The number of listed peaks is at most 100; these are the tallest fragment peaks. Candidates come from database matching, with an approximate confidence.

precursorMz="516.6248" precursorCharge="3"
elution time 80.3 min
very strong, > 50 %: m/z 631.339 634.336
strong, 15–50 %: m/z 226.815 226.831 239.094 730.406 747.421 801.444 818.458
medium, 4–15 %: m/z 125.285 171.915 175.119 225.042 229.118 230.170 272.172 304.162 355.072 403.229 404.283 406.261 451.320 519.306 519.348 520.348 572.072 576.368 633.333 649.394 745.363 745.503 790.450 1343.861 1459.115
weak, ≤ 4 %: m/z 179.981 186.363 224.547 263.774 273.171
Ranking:
* (tmtpro)-VDDLAVDLVER 99%
PTMs: a TMTpro tag on the N-terminus; Elemental formula: C61[13C]7H115N15[15N]2O23; Share of listed intensity explained: 59%; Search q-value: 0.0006; Precursor neutral mass: 1546.853 Da; Order not shown by the fragments: D7-L8
Labelled peaks: 175.119 = y1, 229.118 = internal DL, 304.162 = y2, 403.229 = y3, 404.283 = b1, 519.306 = b2, 631.339 = y5, 634.336 = b3, 730.406 = y6, 747.421 = b4, 801.444 = y7, 818.458 = b5

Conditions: Proteins were digested with trypsin. Acquired on Orbitrap Fusion Lumos.